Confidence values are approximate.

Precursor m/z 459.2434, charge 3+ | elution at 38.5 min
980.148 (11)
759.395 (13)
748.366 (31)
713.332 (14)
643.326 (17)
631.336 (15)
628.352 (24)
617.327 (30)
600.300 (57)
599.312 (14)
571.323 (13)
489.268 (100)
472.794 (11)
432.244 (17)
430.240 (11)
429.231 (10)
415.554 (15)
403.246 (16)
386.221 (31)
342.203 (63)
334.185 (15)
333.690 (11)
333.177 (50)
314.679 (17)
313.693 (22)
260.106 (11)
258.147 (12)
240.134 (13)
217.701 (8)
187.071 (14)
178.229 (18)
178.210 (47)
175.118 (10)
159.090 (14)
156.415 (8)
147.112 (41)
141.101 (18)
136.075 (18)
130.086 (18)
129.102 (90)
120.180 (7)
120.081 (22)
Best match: KAWK(gg)MQGVGEK (95%)
Mods: a diglycine remnant of ubiquitin on K4
Calculated monoisotopic mass: 1374.7078 Da
Precursor error: +0.4 ppm
Intensity explained: 58%
Bond coverage: 7 of 10
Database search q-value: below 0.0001
Protein: Ubiquitin carboxyl-terminal hydrolase 22 (USP22, Q9UPT9)
Residues: 134-144
Organism: Homo sapiens
Neutral mass: 1374.708 Da
Order not fixed by the main ion series: K1-W3, G9-E10
Ion assignments:
y1-H2O	129.102
y1-NH3	130.086
y1	147.112
immonium W	159.090
int GE	187.071
y2-H2O	258.147
int MQ	260.106
b4(2+)	314.679
y3	333.177
b3	386.221
y4	432.244
y5	489.268
y6-H2O	599.312
y6-NH3	600.300
y6	617.327
b4	628.352
y7	748.366
b5	759.395

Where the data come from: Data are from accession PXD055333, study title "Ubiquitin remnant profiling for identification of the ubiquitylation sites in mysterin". Biological source: Homo sapiens. The sample: strain: HEK293T; material: cells; genotype: mysterin wild type overexpression; extract: K-ε-GG ubiquitin remnant peptide enrichment. Cleaved with trypsin. The peptide ions were fragmented by HCD; the mass spectrometer was Orbitrap Fusion Lumos.